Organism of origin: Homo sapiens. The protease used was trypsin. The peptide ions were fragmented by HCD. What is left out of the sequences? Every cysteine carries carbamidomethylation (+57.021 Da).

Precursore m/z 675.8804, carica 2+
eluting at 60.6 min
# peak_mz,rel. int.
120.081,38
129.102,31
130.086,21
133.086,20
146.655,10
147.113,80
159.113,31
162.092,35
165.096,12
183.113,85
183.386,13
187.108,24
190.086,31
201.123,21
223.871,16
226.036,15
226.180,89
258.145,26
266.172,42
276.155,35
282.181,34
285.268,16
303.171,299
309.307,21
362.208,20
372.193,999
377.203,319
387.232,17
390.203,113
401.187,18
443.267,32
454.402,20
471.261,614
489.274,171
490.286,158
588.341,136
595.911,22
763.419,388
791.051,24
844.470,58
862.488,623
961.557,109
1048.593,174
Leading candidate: [Acetyl]-FLSVVSSVLTEK
Estimated probability: 99%
Modified residues: acetylation on the N-terminus
Theoretical neutral mass: 1349.7442 Da
Error: +1.5 ppm
Protein's organism: Homo sapiens
Neutral mass: 1349.746 Da
Stretches of unproven order: S6-V8
Marked peaks: [(120.08, "imm(F)"), (129.10, "y1-18"), (130.09, "y1-17"), (147.11, "y1"), (159.11, "int SV-28"), (162.09, "a1"), (183.11, "int LS-18"), (187.11, "int SV"), (190.09, "b1"), (201.12, "int LS"), (258.15, "y2-18"), (276.16, "y2"), (303.17, "b2"), (362.21, "a3"), (372.19, "b3-18"), (377.20, "y3"), (390.20, "b3"), (471.26, "b4-18"), (489.27, "b4"), (490.29, "y4"), (588.34, "b5"), (763.42, "y7"), (844.47, "y8-18"), (862.49, "y8"), (961.56, "y9"), (1048.59, "y10")]